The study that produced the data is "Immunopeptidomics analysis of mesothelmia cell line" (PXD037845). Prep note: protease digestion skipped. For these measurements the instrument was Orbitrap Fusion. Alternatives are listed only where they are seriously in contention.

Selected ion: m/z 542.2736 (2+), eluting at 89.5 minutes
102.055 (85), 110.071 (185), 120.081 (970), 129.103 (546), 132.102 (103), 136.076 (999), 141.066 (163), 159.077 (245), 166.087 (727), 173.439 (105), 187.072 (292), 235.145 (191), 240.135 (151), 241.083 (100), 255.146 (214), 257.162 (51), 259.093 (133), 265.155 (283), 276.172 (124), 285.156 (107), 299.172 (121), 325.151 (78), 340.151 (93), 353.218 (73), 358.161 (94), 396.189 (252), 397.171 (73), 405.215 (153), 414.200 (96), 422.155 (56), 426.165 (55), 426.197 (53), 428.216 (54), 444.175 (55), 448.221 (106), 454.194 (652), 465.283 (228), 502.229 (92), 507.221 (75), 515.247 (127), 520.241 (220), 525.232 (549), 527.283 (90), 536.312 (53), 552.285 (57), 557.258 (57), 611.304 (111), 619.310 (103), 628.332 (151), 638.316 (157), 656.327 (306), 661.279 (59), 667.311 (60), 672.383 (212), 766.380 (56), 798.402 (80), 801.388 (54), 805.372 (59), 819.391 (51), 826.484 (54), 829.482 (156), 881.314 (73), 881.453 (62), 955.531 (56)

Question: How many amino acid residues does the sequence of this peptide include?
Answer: Peptide length = 10 residues.

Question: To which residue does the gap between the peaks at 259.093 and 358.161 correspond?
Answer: The gap amounts to 99.068; the matching residue is valine (V) at residue mass 99.068.

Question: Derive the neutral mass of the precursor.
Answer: Mass (neutral) 1082.533 Da, computed as (m/z − 1.00728) × 2.

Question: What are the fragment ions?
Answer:
  166.087 y1
  265.155 y2
  428.216 y3
  259.093 b2
  358.161 b3
  656.327 b7
  819.391 b8
  241.083 b2-H2O
  340.151 b3-H2O
  397.171 b4-H2O
  454.194 b5-H2O
  525.232 b6-H2O
  638.316 b7-H2O
  102.055 a1
  628.332 a7
  285.156 int VGGA
  299.172 int GGAI
  405.215 int GAIY
  120.081 immonium F
  136.076 immonium Y

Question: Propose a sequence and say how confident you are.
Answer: EEVGGAIYVF (fairly high, 90%); else ELGQVEYVF (very low, 5%)

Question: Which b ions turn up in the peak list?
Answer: b2, b3, b7 and b8.